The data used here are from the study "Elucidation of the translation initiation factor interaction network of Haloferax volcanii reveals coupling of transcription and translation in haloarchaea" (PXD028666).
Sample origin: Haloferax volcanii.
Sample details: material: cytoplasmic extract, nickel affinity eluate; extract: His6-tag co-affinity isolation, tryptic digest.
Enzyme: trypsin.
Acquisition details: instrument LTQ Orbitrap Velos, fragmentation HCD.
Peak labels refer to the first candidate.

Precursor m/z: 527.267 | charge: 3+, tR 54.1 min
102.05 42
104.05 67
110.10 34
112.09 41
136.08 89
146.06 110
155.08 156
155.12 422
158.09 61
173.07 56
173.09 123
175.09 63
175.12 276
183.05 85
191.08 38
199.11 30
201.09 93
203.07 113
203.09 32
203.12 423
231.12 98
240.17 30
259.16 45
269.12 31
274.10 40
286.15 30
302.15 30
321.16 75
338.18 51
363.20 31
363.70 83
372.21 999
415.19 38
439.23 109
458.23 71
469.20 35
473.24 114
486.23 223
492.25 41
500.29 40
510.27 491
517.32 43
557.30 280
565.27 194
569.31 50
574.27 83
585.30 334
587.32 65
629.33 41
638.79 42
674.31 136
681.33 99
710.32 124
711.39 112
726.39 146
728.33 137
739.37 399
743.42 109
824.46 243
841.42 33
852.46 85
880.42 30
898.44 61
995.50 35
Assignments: y1 +R (175.12), y2 +Y (338.18), y3 +T (439.23), y4 +A (510.27), y5 +W(+31.99) (728.33), y6 +L (841.42), y7 +G (898.44), y8 +P (995.50), b2 +ER (286.15), b3 +E (415.19), b4 +A (486.23), b5 +V (585.30), b7 +PG (739.37), b8 +L (852.46), y1-NH3 (158.09), y2-NH3 (321.16), y4-H2O (492.25), y5-H2O (710.32), y7-H2O (880.42), b2-NH3 (269.12), b4-NH3 (469.20), a1 (102.05), a4 (458.23), a5 (557.30), a8 (824.46), imm. R-NH3 (112.09), imm. Y (136.08)
Leading candidate: EREAVPGLW(+31.99)ATYR, highly likely
Theoretical neutral mass: 1578.7791 Da | Explained intensity: 44% | Cleavages seen: 11 of 12 | Source protein: NUDIX domain-containing protein (JK351_12485, A0A8T5C3S2) | Protein positions: 115-127 | Species: Haloferax volcanii